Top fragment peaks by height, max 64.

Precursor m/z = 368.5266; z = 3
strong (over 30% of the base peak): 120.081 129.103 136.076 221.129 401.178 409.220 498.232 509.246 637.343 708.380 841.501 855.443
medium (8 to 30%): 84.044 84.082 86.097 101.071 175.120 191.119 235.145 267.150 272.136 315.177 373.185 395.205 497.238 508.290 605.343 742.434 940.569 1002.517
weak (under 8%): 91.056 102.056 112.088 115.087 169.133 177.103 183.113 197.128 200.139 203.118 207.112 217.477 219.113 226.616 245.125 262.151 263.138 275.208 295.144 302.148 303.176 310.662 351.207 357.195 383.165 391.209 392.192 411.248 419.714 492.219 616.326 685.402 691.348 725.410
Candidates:
#1 TFFAKNGYR - 0.99
Formula: C52H74N14O13
Mass error: +1.8 ppm
Share of listed intensity explained: 52%
Backbone bonds with an ion: 7 of 8
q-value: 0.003
Protein: La-related protein 4 (LARP4, Q71RC2)
Observed mass: 1102.558 Da
Residues whose order the peaks leave open: G7-Y8
Peak identities: imm. K-NH3 84.082, imm. R-NH3 112.088, imm. F 120.081, imm. Y 136.076, y1 175.120, int(FA-CO) 191.119, int(AK) 200.139, int(FA) 219.113, a2 221.129, int(FF-CO) 267.150, int(FF) 295.144, y5-NH3^2 310.662, y3 395.205, y7-NH3^2 419.714, y4-NH3 492.219, y4 509.246, y5 637.343, y6 708.380, y7 855.443, y8 1002.517

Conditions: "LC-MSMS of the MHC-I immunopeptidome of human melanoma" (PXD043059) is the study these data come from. Sample from Homo sapiens. Conditions of this sample: extract: MHC class I immunoprecipitated peptides. Was there a digestion step? No, the peptides were measured without protease treatment. Spectrometer: orbitrap.